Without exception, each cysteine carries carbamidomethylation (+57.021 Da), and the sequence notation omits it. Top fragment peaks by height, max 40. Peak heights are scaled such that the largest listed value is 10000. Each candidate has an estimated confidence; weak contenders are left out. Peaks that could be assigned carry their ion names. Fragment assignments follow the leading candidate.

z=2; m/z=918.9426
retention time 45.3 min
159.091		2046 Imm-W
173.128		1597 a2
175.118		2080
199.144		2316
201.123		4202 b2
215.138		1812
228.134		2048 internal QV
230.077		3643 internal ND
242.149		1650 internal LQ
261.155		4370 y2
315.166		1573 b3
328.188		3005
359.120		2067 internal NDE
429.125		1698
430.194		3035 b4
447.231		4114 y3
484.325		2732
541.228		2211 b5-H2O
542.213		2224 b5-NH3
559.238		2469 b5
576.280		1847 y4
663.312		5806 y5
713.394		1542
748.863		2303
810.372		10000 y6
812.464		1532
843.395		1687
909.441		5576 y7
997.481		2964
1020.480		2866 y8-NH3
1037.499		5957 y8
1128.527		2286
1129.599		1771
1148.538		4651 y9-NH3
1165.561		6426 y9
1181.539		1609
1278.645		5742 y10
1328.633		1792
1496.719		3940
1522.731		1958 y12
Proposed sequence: LSNDELQQVFSEWNK, fairly confident
Chemical formula: C81H121N21O28
Precursor mass error: +0.9 ppm
Matched intensity: 72%
Backbone bonds with an ion: 12 of 14
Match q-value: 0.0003
Neutral mass: 1835.871 Da
Residues whose order the peaks leave open: L1-S2, N14-K15

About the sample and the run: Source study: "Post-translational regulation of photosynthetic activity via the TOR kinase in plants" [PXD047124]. This one is from Nicotiana benthamiana. Sample conditions: material: leaf; treatment: biotin labelling; time: 2 h; extract: streptavidin enrichment of biotinylated proteins. Protein cleavage by trypsin. The spectra come from Q Exactive, and fragmentation was by HCD.